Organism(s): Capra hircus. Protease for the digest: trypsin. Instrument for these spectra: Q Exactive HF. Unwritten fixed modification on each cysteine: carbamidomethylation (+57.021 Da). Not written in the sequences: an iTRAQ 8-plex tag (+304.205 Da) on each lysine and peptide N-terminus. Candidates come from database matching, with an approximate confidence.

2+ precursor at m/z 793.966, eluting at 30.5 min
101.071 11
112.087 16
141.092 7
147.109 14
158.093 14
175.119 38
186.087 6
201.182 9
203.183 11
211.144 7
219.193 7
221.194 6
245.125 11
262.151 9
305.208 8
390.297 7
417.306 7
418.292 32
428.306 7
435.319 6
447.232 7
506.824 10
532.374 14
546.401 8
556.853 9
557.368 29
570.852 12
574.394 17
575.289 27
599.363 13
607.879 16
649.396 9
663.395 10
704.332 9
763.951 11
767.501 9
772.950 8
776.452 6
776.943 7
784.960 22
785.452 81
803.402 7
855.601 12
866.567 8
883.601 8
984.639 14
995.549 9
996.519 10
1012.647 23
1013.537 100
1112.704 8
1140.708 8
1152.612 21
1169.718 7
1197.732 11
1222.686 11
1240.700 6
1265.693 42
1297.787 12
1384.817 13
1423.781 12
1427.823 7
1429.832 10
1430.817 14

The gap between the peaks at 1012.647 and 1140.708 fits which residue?
The gap comes to 128.061. The residue that fits is glutamine (Q), residue mass 128.059.

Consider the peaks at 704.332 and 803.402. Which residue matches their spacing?
A residue mass of 99.068, that of valine (V), matches the observed gap of 99.070.

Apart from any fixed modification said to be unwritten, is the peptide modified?
No modification to report.

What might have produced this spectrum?
LRPLVEQGQSR
Certainty: secure

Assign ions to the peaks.
175.119  y(1)
262.151  y(2)
447.232  y(4)
575.289  y(5)
704.332  y(6)
803.402  y(7)
1013.537  y(9)
418.292  b(1)
574.394  b(2)
883.601  b(5)
1012.647  b(6)
506.824  b(6)^2+
1140.708  b(7)
570.852  b(7)^2+
1197.732  b(8)
599.363  b(8)^2+
663.395  b(9)^2+
158.093  y(1)-NH3
245.125  y(2)-NH3
996.519  y(9)-NH3
1152.612  y(10)-NH3
557.368  b(2)-NH3
767.501  b(4)-NH3
866.567  b(5)-NH3
390.297  a(1)
546.401  a(2)
1112.704  a(7)
784.960  precursor-H2O^2+
785.452  precursor-NH3^2+
186.087  int. QG
211.144  int. PL
101.071  immonium Q
112.087  immonium R-NH3

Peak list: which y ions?
y1, y2, y4, y5, y6, y7 and y9.

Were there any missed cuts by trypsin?
No site was missed.